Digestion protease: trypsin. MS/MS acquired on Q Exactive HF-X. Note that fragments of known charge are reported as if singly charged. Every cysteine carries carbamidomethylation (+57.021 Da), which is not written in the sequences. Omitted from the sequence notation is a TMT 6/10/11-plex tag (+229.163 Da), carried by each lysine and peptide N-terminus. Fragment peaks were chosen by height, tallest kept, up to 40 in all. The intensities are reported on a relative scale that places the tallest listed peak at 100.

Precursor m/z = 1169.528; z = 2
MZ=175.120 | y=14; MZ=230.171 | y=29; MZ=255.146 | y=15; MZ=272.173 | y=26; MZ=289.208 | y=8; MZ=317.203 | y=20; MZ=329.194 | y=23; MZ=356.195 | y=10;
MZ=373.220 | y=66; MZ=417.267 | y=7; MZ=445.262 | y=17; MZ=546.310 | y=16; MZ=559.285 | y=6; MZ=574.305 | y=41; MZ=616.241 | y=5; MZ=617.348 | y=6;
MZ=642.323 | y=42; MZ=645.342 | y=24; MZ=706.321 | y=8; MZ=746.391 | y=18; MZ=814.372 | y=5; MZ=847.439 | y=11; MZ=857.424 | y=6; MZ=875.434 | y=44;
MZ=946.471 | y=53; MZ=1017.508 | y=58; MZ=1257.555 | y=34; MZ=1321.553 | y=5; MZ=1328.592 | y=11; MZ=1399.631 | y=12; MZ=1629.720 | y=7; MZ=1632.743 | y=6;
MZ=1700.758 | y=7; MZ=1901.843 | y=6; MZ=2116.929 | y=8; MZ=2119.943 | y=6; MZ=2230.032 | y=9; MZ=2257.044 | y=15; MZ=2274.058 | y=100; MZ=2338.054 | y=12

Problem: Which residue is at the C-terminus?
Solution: R, that is, arginine.

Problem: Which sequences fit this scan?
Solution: SQEATEAAPSCVGDM[+15.9949]ADTPR
Confidence: secure, 99%

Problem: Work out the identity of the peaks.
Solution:
175.120,y1
272.173,y2
373.220,y3
559.285,y5
706.321,y6
1321.553,y12
317.203,b1
445.262,b2
574.305,b3
645.342,b4
746.391,b5
875.434,b6
946.471,b7
1017.508,b8
1632.743,b14
255.146,y2-NH3
356.195,y3-NH3
642.323,y6-CH4SO
814.372,y8-CH4SO
1257.555,y12-CH4SO
1328.592,y13-CH4SO
1399.631,y14-CH4SO
1629.720,y16-CH4SO
1700.758,y17-CH4SO
857.424,b6-H2O
1901.843,b17-CH4SO
289.208,a1
417.267,a2
546.310,a3
617.348,a4
847.439,a6
2338.054,precursor
616.241,internal PSCVGD
230.171,tag ion